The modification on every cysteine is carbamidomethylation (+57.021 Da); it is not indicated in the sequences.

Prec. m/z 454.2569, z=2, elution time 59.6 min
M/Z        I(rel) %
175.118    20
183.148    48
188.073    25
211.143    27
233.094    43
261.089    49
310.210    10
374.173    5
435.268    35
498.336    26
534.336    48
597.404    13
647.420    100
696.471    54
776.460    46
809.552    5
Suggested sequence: MELVFIR
Conf.: very high, 99%
Share of listed intensity explained: 63% | Bonds covered: 5 of 6 | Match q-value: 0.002 | Precursor neutral mass: 906.499 Da | Residues the ladder does not order: F5-I6
Fragment assignments: y1 175.118 | a2 233.094 | b2 261.089 | b3 374.173 | y3 435.268 | y4 534.336 | y5 647.420 | y6 776.460

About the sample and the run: Digest: trypsin. The mass spectrometer used for acquisition was Q Exactive.